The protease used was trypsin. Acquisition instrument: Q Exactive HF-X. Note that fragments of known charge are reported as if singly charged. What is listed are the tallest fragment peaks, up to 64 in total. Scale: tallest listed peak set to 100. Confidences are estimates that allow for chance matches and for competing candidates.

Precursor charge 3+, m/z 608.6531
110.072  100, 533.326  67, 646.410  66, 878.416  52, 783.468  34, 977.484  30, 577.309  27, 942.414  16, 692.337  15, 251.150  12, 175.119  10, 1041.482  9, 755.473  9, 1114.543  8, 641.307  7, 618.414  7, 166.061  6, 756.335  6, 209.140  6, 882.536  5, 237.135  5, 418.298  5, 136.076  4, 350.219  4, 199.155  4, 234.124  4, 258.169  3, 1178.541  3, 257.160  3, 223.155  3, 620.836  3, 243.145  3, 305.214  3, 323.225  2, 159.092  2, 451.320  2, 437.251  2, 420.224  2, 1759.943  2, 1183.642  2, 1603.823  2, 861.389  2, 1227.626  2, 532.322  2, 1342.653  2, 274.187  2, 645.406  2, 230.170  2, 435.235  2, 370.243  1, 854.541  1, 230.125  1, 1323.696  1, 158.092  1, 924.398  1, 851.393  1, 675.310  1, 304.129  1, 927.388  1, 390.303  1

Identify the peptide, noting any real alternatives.
  [+304.2071]-LDIHVWDGM[+15.9949]YVR	confident

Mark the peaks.
110.072 imm(H), 136.076 imm(Y), 158.092 y1-NH3, 159.092 imm(W), 175.119 y1, 209.140 int HV-CO, 223.155 int IH-CO, 237.135 int HV, 251.150 int IH, 257.160 y2-NH3, 274.187 y2, 305.214 intact tag, 350.219 int IHV, 390.303 a1, 418.298 b1, 420.224 y3-NH3, 437.251 y3, 533.326 b2, 577.309 y5-CH4SO, 618.414 a3, 620.836 b8++, 641.307 y5, 646.410 b3, 692.337 y6-CH4SO, 755.473 a4, 756.335 y6, 783.468 b4, 854.541 a5, 878.416 y7-CH4SO, 882.536 b5, 924.398 y7-H2O, 942.414 y7, 977.484 y8-CH4SO, 1041.482 y8, 1114.543 y9-CH4SO, 1178.541 y9, 1183.642 b7, 1227.626 y10-CH4SO, 1323.696 b9-CH4SO, 1342.653 y11-CH4SO

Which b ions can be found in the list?
b1, b2, b3, b4, b5, b7 and b8.

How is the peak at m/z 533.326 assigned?
The peak at m/z 533.326 comes from b2, that is, the first 2 residues (LD), charge 1+.